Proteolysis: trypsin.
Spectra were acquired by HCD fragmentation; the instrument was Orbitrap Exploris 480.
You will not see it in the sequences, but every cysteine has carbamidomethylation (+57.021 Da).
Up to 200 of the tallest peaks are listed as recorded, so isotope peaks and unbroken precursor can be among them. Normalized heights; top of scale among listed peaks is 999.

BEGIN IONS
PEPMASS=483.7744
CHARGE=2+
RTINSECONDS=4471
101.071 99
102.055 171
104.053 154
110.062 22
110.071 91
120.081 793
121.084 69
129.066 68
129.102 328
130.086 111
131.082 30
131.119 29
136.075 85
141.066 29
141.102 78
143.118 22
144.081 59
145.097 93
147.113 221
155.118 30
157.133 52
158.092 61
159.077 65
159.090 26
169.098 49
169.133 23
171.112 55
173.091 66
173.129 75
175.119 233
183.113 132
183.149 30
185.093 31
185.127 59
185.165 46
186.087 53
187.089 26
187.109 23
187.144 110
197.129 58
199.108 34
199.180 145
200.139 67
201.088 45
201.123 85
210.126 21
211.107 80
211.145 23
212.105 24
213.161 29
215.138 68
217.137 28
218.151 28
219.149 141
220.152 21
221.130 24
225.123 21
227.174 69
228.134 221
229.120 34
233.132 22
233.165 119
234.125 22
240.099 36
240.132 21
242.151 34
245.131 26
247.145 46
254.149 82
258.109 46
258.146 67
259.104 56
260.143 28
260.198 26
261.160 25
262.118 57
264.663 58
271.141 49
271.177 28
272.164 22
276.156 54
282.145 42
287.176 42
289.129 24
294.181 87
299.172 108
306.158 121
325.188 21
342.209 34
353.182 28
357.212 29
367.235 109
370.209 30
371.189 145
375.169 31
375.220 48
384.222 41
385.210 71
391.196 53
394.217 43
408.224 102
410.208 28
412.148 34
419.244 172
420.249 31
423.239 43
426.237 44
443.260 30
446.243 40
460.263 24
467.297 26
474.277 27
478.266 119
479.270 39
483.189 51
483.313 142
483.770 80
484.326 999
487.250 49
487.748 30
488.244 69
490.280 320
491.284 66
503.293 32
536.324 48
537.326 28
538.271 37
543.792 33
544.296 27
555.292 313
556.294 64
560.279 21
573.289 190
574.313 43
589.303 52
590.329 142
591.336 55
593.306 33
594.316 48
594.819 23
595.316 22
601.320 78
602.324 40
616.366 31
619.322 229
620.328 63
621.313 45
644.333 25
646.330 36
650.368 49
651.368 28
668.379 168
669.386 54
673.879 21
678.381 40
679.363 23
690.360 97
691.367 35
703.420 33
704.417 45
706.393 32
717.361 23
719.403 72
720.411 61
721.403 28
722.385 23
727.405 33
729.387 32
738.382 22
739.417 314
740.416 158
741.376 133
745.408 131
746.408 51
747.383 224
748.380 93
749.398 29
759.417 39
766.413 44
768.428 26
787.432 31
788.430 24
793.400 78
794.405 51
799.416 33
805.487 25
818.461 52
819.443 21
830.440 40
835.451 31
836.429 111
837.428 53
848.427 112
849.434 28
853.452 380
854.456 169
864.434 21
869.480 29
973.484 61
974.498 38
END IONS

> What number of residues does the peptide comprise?
It has 8 residues.

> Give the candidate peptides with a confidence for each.
INALFNFK [99%]

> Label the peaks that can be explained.
120.081 is immonium F, 853.452 is y7+, 129.102 is y1-H2O+, 739.417 is y6+, 555.292 is y4+, 228.134 is b2+, 147.113 is y1+, 854.456 is y7+ M+1, 668.379 is y5+, 740.416 is y6+ M+1, 130.086 is y1-NH3+, 836.429 is y7-NH3+, 299.172 is b3+, 408.224 is y3+, 294.181 is y2+, 483.770 is precursor++, 211.107 is b2-NH3+, 121.084 is immonium F M+1, 200.139 is a2+, 556.294 is y4+ M+1, 669.386 is y5+ M+1, 391.196 is y3-NH3+, 837.428 is y7-NH3+ M+1, 282.145 is b3-NH3+, 446.243 is int NALF, 538.271 is y4-NH3+, 370.209 is y6++, 271.177 is a3+, 722.385 is y6-NH3+, 210.126 is b2-H2O+
Probable co-eluting peptide: MKDIITGAEALMR (3+, m/z 483.59): 175.119 is y1+, 260.143 is b2+, 306.158 is y2+, 375.169 is b3+, 419.244 is y3+, 490.280 is y4+, 619.322 is y5+, 690.360 is y6+, 747.383 is y7+, 830.440 is b8+, 848.427 is y8+